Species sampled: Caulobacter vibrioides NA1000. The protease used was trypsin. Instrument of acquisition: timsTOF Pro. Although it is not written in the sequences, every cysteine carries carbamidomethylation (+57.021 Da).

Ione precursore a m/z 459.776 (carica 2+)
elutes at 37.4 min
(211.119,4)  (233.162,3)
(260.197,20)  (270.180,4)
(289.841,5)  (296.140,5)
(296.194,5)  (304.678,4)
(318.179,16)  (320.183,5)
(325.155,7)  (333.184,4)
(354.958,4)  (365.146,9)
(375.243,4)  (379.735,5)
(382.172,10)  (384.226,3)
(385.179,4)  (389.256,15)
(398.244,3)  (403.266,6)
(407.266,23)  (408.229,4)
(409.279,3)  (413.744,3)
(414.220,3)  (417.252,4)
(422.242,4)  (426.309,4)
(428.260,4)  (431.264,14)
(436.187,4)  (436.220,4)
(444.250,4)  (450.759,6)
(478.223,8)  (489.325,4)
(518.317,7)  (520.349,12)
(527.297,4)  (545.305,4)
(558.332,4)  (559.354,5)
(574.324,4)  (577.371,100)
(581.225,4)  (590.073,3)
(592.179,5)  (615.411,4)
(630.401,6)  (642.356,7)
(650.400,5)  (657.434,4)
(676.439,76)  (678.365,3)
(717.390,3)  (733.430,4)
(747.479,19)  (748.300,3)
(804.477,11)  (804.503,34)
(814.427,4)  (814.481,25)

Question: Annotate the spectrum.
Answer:
| m/z | ion |
|---|---|
| 260.20 | y2 +LK |
| 407.27 | y3 +F |
| 520.35 | y4 +L |
| 577.37 | y5 +G |
| 676.44 | y6 +V |
| 747.48 | y7 +A |
| 804.50 | y8 +G |
| 389.26 | y3-H2O |
| 325.16 | b4-NH3 |
| 382.17 | b5-NH3 |
| 270.18 | int(VGL) |
| 318.18 | int(GLF) |
| 417.25 | int(VGLF) |
| 431.26 | int(GLFL) |

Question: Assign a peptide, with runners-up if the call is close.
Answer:
* NGAVGLFLK (very high, 99%)

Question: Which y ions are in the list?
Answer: y2, y3, y4, y5, y6, y7 and y8.

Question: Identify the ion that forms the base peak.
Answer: m/z 577.371 is labelled y5, which refers to the last 5 residues (GLFLK), charge 1+.

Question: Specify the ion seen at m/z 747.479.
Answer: Identity of m/z 747.479: y7 - the last 7 residues (AVGLFLK), charge 1+.

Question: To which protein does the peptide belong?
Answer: Ribosomal RNA small subunit methyltransferase G (rsmG, B8GW32), residues 166 to 174.